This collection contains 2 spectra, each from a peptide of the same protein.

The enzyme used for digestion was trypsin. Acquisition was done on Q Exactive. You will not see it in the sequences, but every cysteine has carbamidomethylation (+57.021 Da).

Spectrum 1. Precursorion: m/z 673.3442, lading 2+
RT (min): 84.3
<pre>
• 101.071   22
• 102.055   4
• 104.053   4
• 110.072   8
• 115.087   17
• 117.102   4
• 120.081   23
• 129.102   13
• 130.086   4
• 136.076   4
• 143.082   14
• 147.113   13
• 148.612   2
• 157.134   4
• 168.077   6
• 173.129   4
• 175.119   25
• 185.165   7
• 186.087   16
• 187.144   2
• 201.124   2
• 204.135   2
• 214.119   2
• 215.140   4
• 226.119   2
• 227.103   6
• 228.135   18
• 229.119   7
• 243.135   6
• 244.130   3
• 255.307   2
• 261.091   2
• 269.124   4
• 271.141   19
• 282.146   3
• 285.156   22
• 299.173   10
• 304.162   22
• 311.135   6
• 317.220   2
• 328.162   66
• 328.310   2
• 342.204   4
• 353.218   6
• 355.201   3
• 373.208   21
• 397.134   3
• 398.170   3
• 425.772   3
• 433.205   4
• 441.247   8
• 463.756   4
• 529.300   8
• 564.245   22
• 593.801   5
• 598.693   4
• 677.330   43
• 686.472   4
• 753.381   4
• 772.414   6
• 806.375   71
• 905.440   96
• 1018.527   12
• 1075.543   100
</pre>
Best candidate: [+43.0058]-VQGLVEIMEER
ID confidence: good
Other possibilities: none close
Fragment ions: 101.071 -> imm. Q, 102.055 -> imm. E, 104.053 -> imm. M, 115.087 -> a1, 143.082 -> b1, 175.119 -> y1, 186.087 -> internal QG, 201.124 -> internal VE-CO, 215.140 -> internal EI-CO, 229.119 -> internal VE, 243.135 -> internal EI, 261.091 -> internal ME, 271.141 -> b2, 299.173 -> internal QGL, 304.162 -> y2, 311.135 -> b3-NH3, 328.162 -> b3, 342.204 -> internal LVE, 433.205 -> y3, 441.247 -> b4, 564.245 -> y4, 677.330 -> y5, 806.375 -> y6, 905.440 -> y7, 1018.527 -> y8, 1075.543 -> y9

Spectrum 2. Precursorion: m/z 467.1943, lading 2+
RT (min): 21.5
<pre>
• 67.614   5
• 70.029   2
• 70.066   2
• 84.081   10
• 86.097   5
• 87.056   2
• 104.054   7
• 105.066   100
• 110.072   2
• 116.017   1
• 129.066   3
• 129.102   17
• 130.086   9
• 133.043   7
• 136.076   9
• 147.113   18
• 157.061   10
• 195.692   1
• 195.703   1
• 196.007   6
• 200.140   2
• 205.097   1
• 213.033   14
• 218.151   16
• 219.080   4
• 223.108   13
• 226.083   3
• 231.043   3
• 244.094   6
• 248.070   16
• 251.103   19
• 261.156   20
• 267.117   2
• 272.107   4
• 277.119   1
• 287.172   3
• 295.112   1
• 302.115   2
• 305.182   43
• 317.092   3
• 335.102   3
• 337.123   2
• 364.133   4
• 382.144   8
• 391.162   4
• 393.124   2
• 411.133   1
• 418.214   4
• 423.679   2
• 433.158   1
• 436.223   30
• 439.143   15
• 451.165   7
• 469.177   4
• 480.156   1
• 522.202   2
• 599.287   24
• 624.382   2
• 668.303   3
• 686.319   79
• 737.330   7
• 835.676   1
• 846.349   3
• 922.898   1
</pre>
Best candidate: SCSYMSAK
ID confidence: firm
Other possibilities: none close
Fragment ions: 84.081 -> imm. K-NH3, 104.054 -> imm. M, 129.102 -> y1-H2O, 130.086 -> y1-NH3, 133.043 -> imm. C(cam), 136.076 -> imm. Y, 147.113 -> y1, 200.140 -> y2-H2O, 218.151 -> y2, 219.080 -> internal MS, 223.108 -> internal SY-CO, 248.070 -> b2, 251.103 -> internal SY, 267.117 -> internal YM-CO, 287.172 -> y3-H2O, 295.112 -> internal YM, 305.182 -> y3, 317.092 -> b3-H2O, 335.102 -> b3, 364.133 -> internal SYM-H2O, 382.144 -> internal SYM, 393.124 -> internal CSY-H2O, 411.133 -> internal CSY, 418.214 -> y4-H2O, 423.679 -> y7^2+, 436.223 -> y4, 469.177 -> internal SYMS, 480.156 -> b4-H2O, 599.287 -> y5, 668.303 -> y6-H2O, 686.319 -> y6, 846.349 -> y7

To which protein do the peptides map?
2-hydroxyacyl-CoA dehydratase subunit D (fldB, A0A0B7GS50, Treponema phagedenis).

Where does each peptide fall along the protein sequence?
SCSYMSAK (211-218), VQGLVEIMEER (401-411).

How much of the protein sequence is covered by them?
Sequence coverage: 19/440 residues, 4%.